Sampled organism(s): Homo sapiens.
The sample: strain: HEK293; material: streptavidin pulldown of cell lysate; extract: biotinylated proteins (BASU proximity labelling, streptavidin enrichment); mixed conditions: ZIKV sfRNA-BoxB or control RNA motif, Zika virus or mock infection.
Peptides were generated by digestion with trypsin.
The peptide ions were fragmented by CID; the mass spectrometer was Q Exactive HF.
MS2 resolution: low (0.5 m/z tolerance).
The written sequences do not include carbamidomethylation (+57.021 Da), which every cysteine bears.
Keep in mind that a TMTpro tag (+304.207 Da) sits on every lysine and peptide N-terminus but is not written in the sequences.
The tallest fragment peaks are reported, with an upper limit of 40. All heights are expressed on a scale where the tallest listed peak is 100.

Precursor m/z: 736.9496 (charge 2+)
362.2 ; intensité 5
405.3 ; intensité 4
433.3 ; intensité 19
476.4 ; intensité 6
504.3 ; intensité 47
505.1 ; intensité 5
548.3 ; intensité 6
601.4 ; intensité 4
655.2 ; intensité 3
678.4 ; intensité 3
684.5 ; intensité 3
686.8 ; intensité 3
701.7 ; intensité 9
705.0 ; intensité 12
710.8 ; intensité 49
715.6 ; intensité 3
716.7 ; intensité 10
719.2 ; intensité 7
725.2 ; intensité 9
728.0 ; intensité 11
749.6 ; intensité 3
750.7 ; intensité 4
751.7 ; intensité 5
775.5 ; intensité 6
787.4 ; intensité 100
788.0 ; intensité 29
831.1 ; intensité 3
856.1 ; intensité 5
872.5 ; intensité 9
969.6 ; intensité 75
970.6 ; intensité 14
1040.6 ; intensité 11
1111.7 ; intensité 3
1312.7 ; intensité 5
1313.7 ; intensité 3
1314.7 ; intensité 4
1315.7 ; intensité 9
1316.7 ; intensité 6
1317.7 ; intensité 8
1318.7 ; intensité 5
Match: GAAPPPPPPVIR
Conf.: 99%
Molecular formula: C63[13C]7H114N16[15N]2O16 | Precursor mass error: +0.7 ppm | Intensity explained: 42% | Bond coverage: 6 of 11 | Organism: Homo sapiens | Precursor neutral mass: 1471.885 Da | Residues the ladder does not order: P7-R12
Labelled peaks: 362.2: b1+ | 405.3: a2+ | 433.3: b2+ | 476.4: a3+ | 504.3: b3+ | 505.1: b3+ M+1 | 601.4: b4+ | 678.4: y6+ | 728.0: p-H2O++ | 775.5: y7+ | 872.5: y8+ | 969.6: y9+ | 970.6: y9+ M+1 | 1040.6: y10+ | 1111.7: y11+